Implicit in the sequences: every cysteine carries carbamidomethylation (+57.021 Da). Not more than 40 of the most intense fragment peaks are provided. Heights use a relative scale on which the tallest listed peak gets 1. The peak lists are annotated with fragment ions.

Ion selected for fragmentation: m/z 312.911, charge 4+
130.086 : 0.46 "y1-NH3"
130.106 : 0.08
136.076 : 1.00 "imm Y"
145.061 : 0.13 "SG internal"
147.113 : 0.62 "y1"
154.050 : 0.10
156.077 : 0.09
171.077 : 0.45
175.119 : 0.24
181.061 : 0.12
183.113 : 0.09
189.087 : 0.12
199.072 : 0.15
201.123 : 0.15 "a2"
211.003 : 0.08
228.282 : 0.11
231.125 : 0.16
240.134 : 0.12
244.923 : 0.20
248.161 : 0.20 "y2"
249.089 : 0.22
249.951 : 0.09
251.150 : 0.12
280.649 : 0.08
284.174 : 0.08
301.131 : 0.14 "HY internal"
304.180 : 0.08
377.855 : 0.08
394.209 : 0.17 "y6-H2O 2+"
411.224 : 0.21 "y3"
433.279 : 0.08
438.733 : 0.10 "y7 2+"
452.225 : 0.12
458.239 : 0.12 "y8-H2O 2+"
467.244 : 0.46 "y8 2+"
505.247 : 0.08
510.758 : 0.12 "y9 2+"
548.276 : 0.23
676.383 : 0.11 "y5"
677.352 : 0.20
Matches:
  VESGAEKHYTK	confident
Mods: none; Chemical formula: C54H85N15O19; Bond coverage: 7 of 10; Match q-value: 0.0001; Neutral mass: 1247.615 Da

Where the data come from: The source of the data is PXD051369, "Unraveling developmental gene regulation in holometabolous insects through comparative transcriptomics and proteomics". Taxon: Bombyx mori. Proteins were proteolysed with trypsin. Fragmentation by HCD; spectra measured on Orbitrap Exploris 480.